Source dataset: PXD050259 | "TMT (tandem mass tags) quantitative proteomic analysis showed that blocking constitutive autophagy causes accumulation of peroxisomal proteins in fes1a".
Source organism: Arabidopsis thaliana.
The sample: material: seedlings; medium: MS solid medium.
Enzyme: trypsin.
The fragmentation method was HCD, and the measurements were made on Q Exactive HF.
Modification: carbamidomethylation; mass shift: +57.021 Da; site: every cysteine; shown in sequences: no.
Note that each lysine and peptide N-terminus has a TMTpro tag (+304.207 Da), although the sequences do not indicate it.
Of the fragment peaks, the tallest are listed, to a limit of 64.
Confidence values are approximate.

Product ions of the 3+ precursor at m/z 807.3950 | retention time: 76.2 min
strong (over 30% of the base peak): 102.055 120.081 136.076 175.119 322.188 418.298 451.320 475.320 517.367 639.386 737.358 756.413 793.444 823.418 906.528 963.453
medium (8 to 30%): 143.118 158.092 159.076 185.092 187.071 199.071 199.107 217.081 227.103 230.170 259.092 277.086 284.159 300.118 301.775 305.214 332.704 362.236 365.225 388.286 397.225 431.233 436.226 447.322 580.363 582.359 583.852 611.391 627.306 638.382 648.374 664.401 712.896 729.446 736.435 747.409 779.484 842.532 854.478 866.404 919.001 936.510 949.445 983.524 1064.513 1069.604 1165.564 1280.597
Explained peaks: y1 175.119, y2 322.188, y3 436.226, y6 737.358, y7 866.404, y8 963.453, y9 1064.513, y10 1165.564, b1 418.298, b2 517.367, b3 664.401, b4 793.444, b5 906.528, b6 1069.604, y1-NH3 158.092, b4-CH4SO 729.446, b5-CH4SO 842.532, AD-CO internal 159.076, AD internal 187.071, DT-H2O internal 199.071, TP internal 199.107, DT internal 217.081, PE internal 227.103, M(ox)E internal 277.086, immonium E 102.055, immonium F 120.081, immonium Y 136.076, whole tag 305.214
What it could be:
* IVM(ox)ELYADTTPETAENFR (strong)
Modified residues: oxidation on M3; Formula: C100[13C]7H167N23[15N]2O36S; Mass error: -11.2 ppm; Explained intensity: 55%; Bond coverage: 14 of 17; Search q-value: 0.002; From protein: Peptidyl-prolyl cis-trans isomerase CYP19-1 (CYP19-1, Q38900); Taxon: Arabidopsis thaliana; Measured neutral mass: 2419.163 Da